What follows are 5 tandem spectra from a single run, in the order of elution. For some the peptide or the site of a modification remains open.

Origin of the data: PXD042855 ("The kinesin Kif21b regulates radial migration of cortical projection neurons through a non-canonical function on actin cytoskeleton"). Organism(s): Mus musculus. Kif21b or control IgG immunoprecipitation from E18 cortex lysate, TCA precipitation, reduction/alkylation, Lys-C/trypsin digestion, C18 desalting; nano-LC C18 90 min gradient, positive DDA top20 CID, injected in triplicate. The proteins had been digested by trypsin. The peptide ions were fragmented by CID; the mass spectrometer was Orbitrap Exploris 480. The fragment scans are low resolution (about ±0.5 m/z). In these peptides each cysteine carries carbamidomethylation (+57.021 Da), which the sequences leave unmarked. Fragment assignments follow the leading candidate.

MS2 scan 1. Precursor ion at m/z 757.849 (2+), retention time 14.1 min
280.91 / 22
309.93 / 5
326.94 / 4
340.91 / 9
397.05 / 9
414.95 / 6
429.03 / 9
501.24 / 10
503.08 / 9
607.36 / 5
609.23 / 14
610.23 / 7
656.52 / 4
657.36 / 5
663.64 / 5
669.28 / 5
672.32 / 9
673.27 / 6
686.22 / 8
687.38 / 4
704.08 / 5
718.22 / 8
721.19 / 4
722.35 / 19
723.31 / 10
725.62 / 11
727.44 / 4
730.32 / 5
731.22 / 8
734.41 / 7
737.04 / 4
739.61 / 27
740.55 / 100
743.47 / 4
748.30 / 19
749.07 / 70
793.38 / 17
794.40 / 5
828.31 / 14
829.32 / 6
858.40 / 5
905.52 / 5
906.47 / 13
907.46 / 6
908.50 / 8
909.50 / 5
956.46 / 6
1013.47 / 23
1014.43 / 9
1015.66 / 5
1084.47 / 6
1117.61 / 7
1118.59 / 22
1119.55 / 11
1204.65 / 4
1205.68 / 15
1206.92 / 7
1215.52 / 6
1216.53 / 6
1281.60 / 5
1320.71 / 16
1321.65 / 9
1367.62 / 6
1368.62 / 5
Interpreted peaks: b6 (607.36); y5 (609.23); y5+i (610.23); y6 or b7 (722.35); precursor-H2O²⁺ (749.07); y7 or b8 (793.38); b9 (906.47); b9+i (907.46); y8 (908.50); y8+i (909.50); y10 (1118.59); y10+i (1119.55); y11 (1205.68); b12 (1281.60); y12 (1320.71); y12+i (1321.65); b13 (1368.62)
Candidate peptides:
#1 GHDSPIN[Deamidated]AICTNSK, doubtful, 35%
#2 GHDSPINAICTN[Deamidated]SK, doubtful, 35%

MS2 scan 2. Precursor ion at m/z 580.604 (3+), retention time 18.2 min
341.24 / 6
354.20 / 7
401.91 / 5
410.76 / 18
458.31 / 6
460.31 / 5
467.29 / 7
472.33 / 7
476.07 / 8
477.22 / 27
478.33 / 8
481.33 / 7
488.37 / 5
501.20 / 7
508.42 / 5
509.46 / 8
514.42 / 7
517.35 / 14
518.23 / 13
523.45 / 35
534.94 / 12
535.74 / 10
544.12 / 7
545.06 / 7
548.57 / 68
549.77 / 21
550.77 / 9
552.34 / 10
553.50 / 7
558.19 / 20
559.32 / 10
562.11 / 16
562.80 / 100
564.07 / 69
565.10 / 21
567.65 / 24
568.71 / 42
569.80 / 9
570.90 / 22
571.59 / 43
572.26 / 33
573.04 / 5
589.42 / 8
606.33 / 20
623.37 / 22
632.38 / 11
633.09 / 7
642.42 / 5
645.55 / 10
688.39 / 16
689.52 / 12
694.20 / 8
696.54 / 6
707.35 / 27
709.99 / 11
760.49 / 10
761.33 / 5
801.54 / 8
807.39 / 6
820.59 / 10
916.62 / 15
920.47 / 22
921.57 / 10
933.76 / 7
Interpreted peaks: y8²⁺ (410.76); y9²⁺ (467.29); y5 (477.22); y5+i (478.33); b9²⁺ (517.35); y6 (606.33); b11²⁺ (632.38); b6 (694.20); y7 (707.35); b7 (807.39); y8 (820.59); b8 (920.47); b8+i (921.57)
Candidate peptides:
#1 N[Deamidated]STECTLILTEGDSAK, fairly confident, 85%

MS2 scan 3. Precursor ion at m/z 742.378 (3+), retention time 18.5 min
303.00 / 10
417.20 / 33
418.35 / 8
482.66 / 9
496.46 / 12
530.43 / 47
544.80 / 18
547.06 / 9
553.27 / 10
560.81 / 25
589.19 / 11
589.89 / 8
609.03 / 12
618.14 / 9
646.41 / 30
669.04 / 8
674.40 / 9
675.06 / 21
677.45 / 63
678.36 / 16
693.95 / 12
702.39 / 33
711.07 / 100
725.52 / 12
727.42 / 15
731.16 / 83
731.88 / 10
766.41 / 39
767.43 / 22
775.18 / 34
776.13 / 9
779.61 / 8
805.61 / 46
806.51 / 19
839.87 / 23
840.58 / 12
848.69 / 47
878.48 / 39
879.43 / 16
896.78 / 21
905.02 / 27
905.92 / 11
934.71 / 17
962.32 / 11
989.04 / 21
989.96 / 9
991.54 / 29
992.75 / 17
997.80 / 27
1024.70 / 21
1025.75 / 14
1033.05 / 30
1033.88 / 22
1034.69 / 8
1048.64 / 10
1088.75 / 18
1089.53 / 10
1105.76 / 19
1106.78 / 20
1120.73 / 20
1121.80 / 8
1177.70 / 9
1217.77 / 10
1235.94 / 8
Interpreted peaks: y8²⁺ (496.46); b11²⁺ or a5 (553.27); y9²⁺ (560.81); y10²⁺ (589.19); b12-H2O²⁺ (609.03); b12²⁺ (618.14); b13²⁺ (646.41); y14²⁺ (779.61); y8 (991.54); y19²⁺ or b10 (1048.64); b11 (1105.76); y9 (1120.73); y9+i (1121.80); y10 (1177.70)
Candidate peptides:
#1 EKQ[Deamidated]HGSGILPGEGIQWKGM[Oxidation]R, leaning, 65%
#2 EKQHGSGILPGEGIQWKGM[Oxidation]R via the M+1 peak, doubtful, 15%

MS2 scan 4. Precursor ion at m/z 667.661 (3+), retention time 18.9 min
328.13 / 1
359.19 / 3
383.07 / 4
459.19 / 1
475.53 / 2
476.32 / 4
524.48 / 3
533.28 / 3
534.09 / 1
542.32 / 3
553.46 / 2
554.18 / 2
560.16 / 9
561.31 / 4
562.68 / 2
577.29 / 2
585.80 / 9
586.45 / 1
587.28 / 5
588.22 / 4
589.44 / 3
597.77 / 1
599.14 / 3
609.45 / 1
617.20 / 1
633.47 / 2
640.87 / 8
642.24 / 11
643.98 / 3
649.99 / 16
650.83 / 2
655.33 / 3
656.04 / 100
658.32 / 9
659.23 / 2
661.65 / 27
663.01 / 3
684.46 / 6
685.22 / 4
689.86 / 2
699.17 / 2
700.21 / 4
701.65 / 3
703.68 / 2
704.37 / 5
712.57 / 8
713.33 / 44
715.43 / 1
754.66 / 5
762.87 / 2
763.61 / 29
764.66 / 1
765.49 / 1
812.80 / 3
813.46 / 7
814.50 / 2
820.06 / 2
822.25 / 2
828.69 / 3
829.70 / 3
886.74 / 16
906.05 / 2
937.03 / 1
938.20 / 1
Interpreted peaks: y3 (359.19); y9²⁺ (533.28); b5-NH3 (560.16); b5-NH3+i (561.31); b5 (577.29); y5 (587.28); y11²⁺ (640.87); b12-H2O²⁺ (642.24); precursor-H2O³⁺ (661.65); y12²⁺ (684.46); y13²⁺ (713.33); y14²⁺ (763.61); y7 (813.46); y7+i (814.50); y16²⁺ (886.74)
Candidate peptides:
#1 QTDMTGSSQN[Deamidated]HLLLDALR, fairly confident, 85%
#2 QTDMTGSSQ[Deamidated]NHLLLDALR, doubtful, 5%

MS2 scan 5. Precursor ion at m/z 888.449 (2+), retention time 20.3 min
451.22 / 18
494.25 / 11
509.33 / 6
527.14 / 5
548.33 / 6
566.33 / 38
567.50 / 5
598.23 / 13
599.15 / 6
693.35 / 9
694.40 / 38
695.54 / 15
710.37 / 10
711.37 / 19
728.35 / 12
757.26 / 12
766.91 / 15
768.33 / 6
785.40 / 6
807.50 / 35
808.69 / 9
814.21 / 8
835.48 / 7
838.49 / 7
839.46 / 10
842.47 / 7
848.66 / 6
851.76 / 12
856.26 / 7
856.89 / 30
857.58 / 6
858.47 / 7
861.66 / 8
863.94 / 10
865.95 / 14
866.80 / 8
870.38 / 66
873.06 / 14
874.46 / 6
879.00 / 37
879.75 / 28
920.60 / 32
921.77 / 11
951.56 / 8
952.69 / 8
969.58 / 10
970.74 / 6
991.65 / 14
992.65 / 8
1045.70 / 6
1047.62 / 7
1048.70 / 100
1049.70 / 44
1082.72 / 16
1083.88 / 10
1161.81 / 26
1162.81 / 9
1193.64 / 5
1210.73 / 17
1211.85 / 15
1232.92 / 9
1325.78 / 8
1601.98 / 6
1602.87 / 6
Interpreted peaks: y3 (451.22); b6-NH3 (527.14); y4-H2O (548.33); y4 (566.33); y4+i (567.50); b7-NH3 (598.23); b7-NH3+i (599.15); y5 (694.40); y5+i (695.54); b8-H2O (710.37); b8-NH3 (711.37); b8 (728.35); y14²⁺ (766.91); b9-NH3 (768.33); b9 (785.40); y6 (807.50); y6+i (808.69); b10-H2O (838.49); b10-NH3 (839.46); precursor-H2O²⁺ (879.00); y7 (920.60); y7+i (921.77); b11-H2O (951.56); b11 (969.58); b11+i (970.74); y8 (991.65); y8+i (992.65); y9 (1048.70); y9+i (1049.70); b12 (1082.72); b12+i (1083.88); y10 (1161.81); y10+i (1162.81); b13-NH3 (1193.64); b13 (1210.73); b13+i (1211.85); y11 (1232.92); b14 (1325.78); b16 (1601.98); b16+i (1602.87)
Candidate peptides:
#1 AGDGNEAIGALIQN[Deamidated]YIR, fairly confident, 90%
#2 AGDGNEAIGALIQ[Deamidated]NYIR, doubtful, 5%